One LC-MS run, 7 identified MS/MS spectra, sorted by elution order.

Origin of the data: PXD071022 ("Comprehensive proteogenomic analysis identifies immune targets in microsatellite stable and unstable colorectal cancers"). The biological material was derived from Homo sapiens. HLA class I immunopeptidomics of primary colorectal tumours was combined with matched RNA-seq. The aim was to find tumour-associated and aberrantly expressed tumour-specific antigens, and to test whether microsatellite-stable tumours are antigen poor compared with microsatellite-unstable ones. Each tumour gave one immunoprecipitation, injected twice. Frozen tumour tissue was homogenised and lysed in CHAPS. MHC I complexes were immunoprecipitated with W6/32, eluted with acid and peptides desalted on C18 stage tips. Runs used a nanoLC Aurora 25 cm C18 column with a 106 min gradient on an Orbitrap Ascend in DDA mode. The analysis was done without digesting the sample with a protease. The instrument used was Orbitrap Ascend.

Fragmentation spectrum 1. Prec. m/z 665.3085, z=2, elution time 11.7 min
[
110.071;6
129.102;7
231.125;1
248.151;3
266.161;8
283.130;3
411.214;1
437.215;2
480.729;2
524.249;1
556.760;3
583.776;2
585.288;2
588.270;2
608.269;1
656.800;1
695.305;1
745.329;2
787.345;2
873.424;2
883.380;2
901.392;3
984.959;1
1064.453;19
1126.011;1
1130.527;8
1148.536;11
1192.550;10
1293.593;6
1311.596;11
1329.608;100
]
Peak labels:
y2: 283.130
y5: 585.288
y7: 787.345
y8: 901.392
y9: 1064.453
y10: 1192.550
b2: 266.161
b6: 745.329
b7: 873.424
b7²⁺: 437.215
b8²⁺: 480.729
b9²⁺: 524.249
b10: 1148.536
y8-H2O: 883.380
y10-NH3²⁺: 588.270
b2-H2O: 248.151
b3-H2O: 411.214
b10-H2O: 1130.527
p-NH3²⁺: 656.800
p: 1329.608
immonium H: 110.071
Proposed peptide: HKYNSDKSSTY
Posterior probability: 99%
Modified residues: none
Formula: C57H84N16O21
Bond coverage: 9 of 10
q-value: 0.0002
Protein match: Cathepsin D (CTSD, P07339)

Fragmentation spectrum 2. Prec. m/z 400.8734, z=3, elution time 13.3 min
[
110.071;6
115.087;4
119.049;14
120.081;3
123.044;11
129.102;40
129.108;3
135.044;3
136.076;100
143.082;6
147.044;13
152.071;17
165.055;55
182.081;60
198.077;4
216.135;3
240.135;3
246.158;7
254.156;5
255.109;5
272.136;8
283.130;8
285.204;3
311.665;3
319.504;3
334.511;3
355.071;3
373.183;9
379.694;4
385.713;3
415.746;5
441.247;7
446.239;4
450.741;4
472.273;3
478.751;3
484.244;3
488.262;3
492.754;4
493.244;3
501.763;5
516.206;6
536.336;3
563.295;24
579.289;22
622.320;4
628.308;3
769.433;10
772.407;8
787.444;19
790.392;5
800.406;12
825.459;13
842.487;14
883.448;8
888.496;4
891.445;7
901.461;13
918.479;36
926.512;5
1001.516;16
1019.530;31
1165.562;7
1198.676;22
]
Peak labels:
y1: 182.081
y2: 283.130
b2²⁺: 129.102
b7: 787.444
b8: 918.479
b9: 1019.530
b7-H2O: 769.433
b7-NH3²⁺: 385.713
b8-NH3: 901.461
b8-H2O²⁺: 450.741
b9-H2O: 1001.516
immonium Y: 136.076
Proposed peptide: KKKNNSSMTY
Posterior probability: 90%
Modified residues: none
Formula: C50H85N15O17S
Bond coverage: 4 of 9
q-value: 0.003
Protein match: ETS homologous factor (EHF, Q9NZC4)

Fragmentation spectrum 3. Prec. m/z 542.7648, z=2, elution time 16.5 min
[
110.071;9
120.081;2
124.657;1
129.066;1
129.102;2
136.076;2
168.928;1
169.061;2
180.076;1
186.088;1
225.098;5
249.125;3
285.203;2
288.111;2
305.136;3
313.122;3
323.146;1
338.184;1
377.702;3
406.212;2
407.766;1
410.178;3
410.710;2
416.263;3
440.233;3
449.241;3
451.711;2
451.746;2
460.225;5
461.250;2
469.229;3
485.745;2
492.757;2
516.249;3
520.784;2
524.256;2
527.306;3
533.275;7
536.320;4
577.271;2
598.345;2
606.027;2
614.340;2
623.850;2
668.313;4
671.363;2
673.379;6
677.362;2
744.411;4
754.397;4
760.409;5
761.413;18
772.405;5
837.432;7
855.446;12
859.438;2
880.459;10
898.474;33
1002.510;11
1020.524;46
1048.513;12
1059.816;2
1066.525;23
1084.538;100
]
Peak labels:
y2: 313.122
b2: 285.203
b4: 527.306
b5: 614.340
b6: 671.363
b7: 772.405
b8²⁺: 460.225
y2-CH4SO: 249.125
b7-H2O: 754.397
b7-H2O²⁺: 377.702
b8-CH4SO: 855.446
b8-NH3²⁺: 451.711
a7: 744.411
immonium F: 120.081
Proposed peptide: RKNQSGTM(+15.99)F
Posterior probability: 90%
Modified residues: oxidation on M8
Formula: C44H73N15O15S
Bond coverage: 6 of 8
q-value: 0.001
Protein match: Peroxisomal ATPase PEX1 (PEX1, O43933)
Apparently also in the isolation window: GQHSHVVRY, charge 2, m/z 541.78; its peaks: b2 186.088, b3 323.146, y2 338.184, b4 410.178, y4 536.320, y5 673.379, y6 760.409

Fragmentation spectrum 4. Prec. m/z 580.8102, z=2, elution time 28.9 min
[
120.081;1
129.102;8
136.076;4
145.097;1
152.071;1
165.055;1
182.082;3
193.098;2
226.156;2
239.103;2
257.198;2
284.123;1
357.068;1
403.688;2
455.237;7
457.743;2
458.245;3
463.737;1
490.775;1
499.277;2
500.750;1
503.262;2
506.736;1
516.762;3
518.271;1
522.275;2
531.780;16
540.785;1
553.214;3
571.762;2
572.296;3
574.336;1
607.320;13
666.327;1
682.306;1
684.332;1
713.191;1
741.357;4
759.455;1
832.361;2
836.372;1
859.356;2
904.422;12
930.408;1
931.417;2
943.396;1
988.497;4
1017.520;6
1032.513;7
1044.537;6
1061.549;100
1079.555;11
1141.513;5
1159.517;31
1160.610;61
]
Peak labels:
y1: 182.082
y2: 239.103
y6: 684.332
y7: 741.357
y8: 904.422
y9: 1032.513
y9²⁺: 516.762
b2: 257.198
b5: 574.336
b7: 759.455
p-NH3²⁺: 572.296
p: 1160.610
immonium Y: 136.076
Proposed peptide: KKYGPKGYGY
Posterior probability: 90%
Modified residues: none
Formula: C56H81N13O14
Bond coverage: 8 of 9
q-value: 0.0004

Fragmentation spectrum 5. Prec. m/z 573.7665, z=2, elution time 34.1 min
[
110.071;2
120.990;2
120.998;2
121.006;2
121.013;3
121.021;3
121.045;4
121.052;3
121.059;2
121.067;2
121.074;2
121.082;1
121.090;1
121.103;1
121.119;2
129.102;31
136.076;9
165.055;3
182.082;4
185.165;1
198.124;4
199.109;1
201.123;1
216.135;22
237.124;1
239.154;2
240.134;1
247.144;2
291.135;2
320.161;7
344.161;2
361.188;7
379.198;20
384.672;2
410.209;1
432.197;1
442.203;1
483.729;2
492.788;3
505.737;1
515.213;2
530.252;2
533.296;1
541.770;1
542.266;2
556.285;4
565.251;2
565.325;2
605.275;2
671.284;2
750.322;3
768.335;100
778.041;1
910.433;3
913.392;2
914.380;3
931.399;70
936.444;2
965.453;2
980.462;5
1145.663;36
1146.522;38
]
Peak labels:
y1: 182.082
y5: 671.284
y6: 768.335
y6²⁺: 384.672
y7: 931.399
y8²⁺: 530.252
b2: 216.135
b3: 379.198
b8: 965.453
y6-H2O: 750.322
y7-H2O: 913.392
y7-NH3: 914.380
b2-H2O: 198.124
b2-NH3: 199.109
b3-H2O: 361.188
p-NH3²⁺: 565.251
p: 1146.522
immonium Y: 136.076
Proposed peptide: SKYPSRDMY
Posterior probability: 99%
Modified residues: none
Formula: C50H75N13O16S
Bond coverage: 5 of 8
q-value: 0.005
Protein match: AT-rich interactive domain-containing protein 5B (ARID5B, Q14865)

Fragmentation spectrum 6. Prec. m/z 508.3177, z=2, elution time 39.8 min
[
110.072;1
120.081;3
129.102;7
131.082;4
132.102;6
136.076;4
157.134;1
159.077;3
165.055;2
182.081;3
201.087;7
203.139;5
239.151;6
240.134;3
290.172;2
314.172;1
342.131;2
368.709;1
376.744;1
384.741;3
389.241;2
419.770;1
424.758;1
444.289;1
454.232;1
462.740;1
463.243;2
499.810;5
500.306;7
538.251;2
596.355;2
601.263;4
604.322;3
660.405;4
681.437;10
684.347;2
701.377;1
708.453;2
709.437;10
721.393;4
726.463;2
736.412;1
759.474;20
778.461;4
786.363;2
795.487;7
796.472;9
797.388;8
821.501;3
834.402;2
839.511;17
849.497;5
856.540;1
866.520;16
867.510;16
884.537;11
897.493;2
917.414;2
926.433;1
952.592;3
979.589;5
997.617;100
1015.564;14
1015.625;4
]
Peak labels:
y1: 132.102
y2: 203.139
y3: 290.172
y6: 660.405
y7: 759.474
y8²⁺: 444.289
b6: 726.463
b8: 884.537
b2-H2O: 239.151
b2-NH3: 240.134
b5-NH3: 596.355
b6-H2O: 708.453
b6-NH3: 709.437
b7-H2O: 795.487
b7-NH3: 796.472
b8-H2O: 866.520
b8-NH3: 867.510
a8: 856.540
p: 1015.625
Proposed peptide: QKVRTISAL
Posterior probability: 99%
Modified residues: none
Formula: C44H82N14O13
Bond coverage: 6 of 8
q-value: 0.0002
Protein match: Splicing factor 3B subunit 1 (SF3B1, O75533)

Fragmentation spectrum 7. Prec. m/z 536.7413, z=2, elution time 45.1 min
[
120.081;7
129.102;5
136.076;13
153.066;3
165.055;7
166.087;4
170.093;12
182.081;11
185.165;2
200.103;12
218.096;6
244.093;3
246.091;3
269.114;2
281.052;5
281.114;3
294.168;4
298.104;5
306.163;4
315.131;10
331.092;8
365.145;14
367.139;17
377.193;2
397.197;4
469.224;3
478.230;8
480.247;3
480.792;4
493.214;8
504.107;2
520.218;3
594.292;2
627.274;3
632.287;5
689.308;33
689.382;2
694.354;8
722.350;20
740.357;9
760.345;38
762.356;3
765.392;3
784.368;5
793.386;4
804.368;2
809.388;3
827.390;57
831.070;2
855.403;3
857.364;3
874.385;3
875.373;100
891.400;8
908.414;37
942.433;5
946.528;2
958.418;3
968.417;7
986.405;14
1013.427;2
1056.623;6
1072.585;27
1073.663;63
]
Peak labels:
y1: 182.081
y2: 269.114
y5: 627.274
y6: 740.357
y7: 827.390
b2: 246.091
b7: 804.368
b8: 891.400
y6-H2O: 722.350
a2: 218.096
immonium Y: 136.076
Proposed peptide: NMSLRDSSY
Posterior probability: 99%
Modified residues: none
Formula: C43H69N13O17S
Bond coverage: 5 of 8
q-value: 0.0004
Protein match: Putative transcription factor Ovo-like 1 (OVOL1, O14753)
Apparently also in the isolation window: AQDAGYRMY, charge 2, m/z 537.74; its peaks: b2 200.103, b3 315.131, y3 469.224, y4 632.287, y5 689.308, y6 760.345, b7 762.356, y7 875.373